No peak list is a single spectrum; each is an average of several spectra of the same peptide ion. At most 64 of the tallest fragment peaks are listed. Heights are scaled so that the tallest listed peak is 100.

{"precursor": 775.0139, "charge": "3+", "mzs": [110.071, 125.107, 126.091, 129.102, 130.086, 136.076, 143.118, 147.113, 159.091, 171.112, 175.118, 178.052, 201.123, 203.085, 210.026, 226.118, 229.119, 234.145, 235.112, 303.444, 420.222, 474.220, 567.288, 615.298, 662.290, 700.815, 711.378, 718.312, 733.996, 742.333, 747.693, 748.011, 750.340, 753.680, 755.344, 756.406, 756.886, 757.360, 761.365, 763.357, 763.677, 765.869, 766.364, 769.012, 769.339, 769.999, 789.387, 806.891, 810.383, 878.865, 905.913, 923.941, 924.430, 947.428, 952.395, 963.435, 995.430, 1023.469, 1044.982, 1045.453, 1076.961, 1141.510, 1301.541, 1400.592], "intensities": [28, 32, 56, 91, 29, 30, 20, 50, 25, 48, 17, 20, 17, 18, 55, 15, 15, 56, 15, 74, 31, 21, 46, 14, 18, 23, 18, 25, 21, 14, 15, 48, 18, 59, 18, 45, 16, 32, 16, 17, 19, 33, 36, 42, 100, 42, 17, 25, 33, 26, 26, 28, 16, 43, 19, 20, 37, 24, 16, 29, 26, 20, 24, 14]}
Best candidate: (+42.01)-KYDM(+15.99)DLVVC(+57.02)GHHQDFWSK
Chance of being right: 0.80
Runners-up: K(+42.01)YDM(+15.99)DLVVC(+57.02)GHHQDFWSK (prob. 0.15)
Same sequence; the site is what is uncertain.
Protein match: Universal stress protein A (uspA, P0AED0)
Protein positions: 101-118
Peak labels (best match):
parent-17^3+	769.34
y1-18	129.10
parent-64^3+	753.68
y2	234.15
y1	147.11
b1	171.11
y4	567.29
y7	947.43
parent-18^3+	769.01
y16^2+	995.43
y6	810.38
y3	420.22
immonium Y	136.08
b16^2+	1045.45
y1-17	130.09
immonium H	110.07
y17^2+	1076.96
b14^2+	878.87
y17^3+	718.31
immonium W	159.09
y13^2+	806.89
y10	1301.54
y11^2+	700.82
y7^2+	474.22
y16-64^2+	963.44
a1	143.12
y9	1141.51
b15^2+	952.40
y12^2+	750.34
internal DL-28	201.12
internal DL	229.12
y11	1400.59

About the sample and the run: Sample: Escherichia coli. Fragmentation technique: HCD.